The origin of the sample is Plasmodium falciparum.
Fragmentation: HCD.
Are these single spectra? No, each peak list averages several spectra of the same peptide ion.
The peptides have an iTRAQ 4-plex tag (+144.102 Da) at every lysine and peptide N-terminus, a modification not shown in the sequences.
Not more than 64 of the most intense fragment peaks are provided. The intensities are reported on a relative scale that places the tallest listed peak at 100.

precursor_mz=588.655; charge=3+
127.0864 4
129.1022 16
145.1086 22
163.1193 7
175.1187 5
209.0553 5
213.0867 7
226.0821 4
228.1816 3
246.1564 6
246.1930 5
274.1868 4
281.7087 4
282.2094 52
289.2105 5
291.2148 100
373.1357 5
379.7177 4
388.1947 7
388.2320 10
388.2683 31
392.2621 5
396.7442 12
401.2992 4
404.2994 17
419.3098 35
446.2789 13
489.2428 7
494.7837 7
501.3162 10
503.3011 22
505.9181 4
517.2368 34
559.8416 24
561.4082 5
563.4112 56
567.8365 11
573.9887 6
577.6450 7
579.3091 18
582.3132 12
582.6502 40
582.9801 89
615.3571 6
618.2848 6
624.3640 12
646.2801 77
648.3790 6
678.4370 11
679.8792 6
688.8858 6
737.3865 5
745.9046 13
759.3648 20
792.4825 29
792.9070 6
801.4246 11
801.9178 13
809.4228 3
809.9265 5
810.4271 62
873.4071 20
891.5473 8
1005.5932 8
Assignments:
145.1086 whole tag
246.1564 a1+
274.1868 y1-NH3+
282.2094 y2++
291.2148 y1+
373.1357 internal NEE
388.1947 b2+
388.2320 y4-NH3++
396.7442 y4++
446.2789 y5++
489.2428 a3+
494.7837 y6-NH3++
503.3011 y6++
517.2368 b3+
559.8416 y7++
563.4112 y2+
582.6502 prec-H2O+++
582.9801 prec-NH3+++
615.3571 y8-H2O++
618.2848 a4+
624.3640 y8++
646.2801 b4+
678.4370 y3+
679.8792 y9-H2O++
688.8858 y9++
745.9046 y10++
759.3648 b5+
792.4825 y4+
873.4071 b6+
891.5473 y5+
1005.5932 y6+
Interpretation: ENEEINVNDKK
Match confidence: 99%
PTMs: only the fixed ones | Chemical formula: C66[13C]9H126N19[15N]3O26 | Calculated monoisotopic mass: 1762.9427 Da | Explained intensity: 68%